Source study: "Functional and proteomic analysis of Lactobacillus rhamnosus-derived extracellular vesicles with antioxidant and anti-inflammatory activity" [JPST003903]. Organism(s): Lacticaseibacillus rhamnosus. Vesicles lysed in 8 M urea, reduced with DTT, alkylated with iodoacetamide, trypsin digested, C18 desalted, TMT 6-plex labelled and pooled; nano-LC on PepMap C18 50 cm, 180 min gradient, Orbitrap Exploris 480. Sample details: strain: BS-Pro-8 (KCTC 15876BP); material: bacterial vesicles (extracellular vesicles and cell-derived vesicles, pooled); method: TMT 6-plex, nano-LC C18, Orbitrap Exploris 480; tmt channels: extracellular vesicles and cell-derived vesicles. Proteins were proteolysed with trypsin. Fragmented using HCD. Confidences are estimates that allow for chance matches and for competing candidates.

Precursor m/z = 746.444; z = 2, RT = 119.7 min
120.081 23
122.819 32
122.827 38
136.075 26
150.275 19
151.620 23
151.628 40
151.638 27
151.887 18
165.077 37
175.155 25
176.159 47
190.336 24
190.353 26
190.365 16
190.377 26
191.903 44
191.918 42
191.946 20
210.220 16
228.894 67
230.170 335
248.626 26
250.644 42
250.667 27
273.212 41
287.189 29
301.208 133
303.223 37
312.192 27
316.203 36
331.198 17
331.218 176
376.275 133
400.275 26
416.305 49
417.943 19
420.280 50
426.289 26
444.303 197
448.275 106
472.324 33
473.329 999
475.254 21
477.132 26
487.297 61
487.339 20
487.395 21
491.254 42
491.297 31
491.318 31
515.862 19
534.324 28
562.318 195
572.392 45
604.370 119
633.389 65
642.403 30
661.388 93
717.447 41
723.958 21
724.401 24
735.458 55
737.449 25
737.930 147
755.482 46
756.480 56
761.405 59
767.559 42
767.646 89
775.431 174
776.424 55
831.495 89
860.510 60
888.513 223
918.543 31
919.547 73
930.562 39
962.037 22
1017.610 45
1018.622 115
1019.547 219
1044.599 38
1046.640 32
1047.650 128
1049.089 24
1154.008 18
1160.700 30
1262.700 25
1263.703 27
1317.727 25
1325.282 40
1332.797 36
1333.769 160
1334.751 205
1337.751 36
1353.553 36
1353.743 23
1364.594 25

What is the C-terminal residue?
Lysine, i.e. K.

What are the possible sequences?
(+229.16)-AFNVNLMPK(+229.16) - 0.99

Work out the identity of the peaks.
120.081,imm(F)
230.170,whole tag
273.212,a1
301.208,b1
376.275,y1
420.280,a2
448.275,b2
473.329,y2
534.324,a3
562.318,b3
604.370,y3
633.389,a4
661.388,b4
717.447,y4
737.930,precursor-NH3^2+
775.431,b5
831.495,y5
888.513,b6
930.562,y6
1019.547,b7
1044.599,y7
Another precursor seems to contribute: (+229.16)-TLPTIYVPK(+229.16), 2+, precursor 745.48. Ions: b2 444.303, y3 572.392, b4 642.403, y4 735.458, b5 755.482, b6 918.543, b7 1017.610, y7 1046.640